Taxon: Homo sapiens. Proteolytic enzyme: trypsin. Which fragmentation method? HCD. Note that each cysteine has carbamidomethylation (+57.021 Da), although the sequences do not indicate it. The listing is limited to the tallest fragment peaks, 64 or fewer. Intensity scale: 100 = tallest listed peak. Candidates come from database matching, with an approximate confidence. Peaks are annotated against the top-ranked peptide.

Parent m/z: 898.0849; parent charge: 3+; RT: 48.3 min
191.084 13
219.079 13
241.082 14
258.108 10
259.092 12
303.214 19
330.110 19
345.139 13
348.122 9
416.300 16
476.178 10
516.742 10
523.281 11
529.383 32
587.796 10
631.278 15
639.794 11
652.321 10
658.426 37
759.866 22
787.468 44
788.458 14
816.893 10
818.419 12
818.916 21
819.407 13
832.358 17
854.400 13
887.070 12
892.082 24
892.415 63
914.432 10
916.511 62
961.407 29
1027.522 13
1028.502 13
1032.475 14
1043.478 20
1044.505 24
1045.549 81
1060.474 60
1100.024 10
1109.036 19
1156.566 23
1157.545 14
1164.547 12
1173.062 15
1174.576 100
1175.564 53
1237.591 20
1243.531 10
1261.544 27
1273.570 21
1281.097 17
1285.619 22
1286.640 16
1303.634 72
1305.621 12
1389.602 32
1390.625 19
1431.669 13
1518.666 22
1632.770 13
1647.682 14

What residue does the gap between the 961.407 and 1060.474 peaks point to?
The gap equals 99.067 and corresponds to valine (V), which has a residue mass of 99.068.

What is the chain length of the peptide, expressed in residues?
It has 22 residues.

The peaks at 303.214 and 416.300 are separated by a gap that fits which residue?
Delta = 113.086; match: leucine or isoleucine (L/I) (residue mass 113.084).

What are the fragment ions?
- 303.21: y2 +RK
- 416.30: y3 +L
- 529.38: y4 +L
- 658.43: y5 +E
- 787.47: y6 +E
- 916.51: y7 +E
- 1045.55: y8 +E
- 523.28: y8++
- 587.80: y9++ +E
- 1303.63: y10 +E
- 652.32: y10++
- 759.87: y12++ +SQ
- 1632.77: y13 +N
- 816.89: y13++
- 1044.51: y17++
- 1109.04: y18++ +E
- 1173.06: y19++ +Q
- 1237.59: y20++ +E
- 1281.10: y21++ +S
- 854.40: y21+++
- 219.08: b2 +MS
- 348.12: b3 +E
- 476.18: b4 +Q
- 832.36: b7 +EAR
- 961.41: b8 +E
- 1060.47: b9 +V
- 1261.54: b11 +NS
- 631.28: b11++
- 1389.60: b12 +Q
- 1518.67: b13 +E
- 1647.68: b14 +E
- 1273.57: b21++
- 1285.62: y10-H2O
- 1100.02: y18-H2O++
- 1164.55: y19-NH3++
- 330.11: b3-H2O
- 1243.53: b11-H2O
- 191.08: a2
- 1032.48: a9
- 892.08: prec-H2O+++
- 892.42: prec-NH3+++
- 241.08: internal EE-H2O
- 258.11: internal EQ
- 259.09: internal EE
- 345.14: internal SEQ

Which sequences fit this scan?
1. MSEQEAREVNSQEEEEEELLRK, probability 0.99